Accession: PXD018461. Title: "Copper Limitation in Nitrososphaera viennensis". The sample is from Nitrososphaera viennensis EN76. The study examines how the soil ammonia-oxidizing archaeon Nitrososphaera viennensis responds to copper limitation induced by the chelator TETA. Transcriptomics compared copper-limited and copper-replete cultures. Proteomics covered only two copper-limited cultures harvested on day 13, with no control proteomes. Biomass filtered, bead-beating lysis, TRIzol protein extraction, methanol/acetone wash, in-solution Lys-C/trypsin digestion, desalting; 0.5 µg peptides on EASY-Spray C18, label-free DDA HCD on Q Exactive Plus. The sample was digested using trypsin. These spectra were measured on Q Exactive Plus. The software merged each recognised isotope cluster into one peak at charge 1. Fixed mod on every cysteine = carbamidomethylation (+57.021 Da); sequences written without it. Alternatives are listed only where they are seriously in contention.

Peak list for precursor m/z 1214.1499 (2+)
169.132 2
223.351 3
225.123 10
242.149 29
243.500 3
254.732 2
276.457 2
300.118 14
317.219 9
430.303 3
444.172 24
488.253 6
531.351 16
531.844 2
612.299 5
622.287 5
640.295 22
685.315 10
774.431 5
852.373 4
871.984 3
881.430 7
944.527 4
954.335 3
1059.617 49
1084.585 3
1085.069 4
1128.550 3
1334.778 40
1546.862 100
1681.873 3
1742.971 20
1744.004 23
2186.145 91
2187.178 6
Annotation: 225.123 b2-NH3 | 242.149 b2 | 300.118 internal PSD | 317.219 y3 | 430.303 y4 | 444.172 internal PSDGS | 488.253 internal PDFK | 531.351 y5 | 685.315 b7 | 871.984 y16++ | 881.430 b9 | 1059.617 y10 | 1084.585 y21-H2O++ | 1085.069 y21-NH3++ | 1334.778 y12 | 1546.862 y14 | 1742.971 y16 | 2186.145 y21
Candidate: IQPSDGSPVPDFKPGQFVTLGLK
Reliability: fairly confident
Close rivals: -
Elemental formula: C112H175N27O33
Theoretical neutral mass: 2426.2846 Da
Precursor mass error: +0.3 ppm
Backbone bonds with an ion: 8 of 22
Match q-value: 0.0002
Residues whose order the peaks leave open: I1-Q2, P3-S7, P8-V9, P10-D11, F12-K13, P14-V18, G21-K23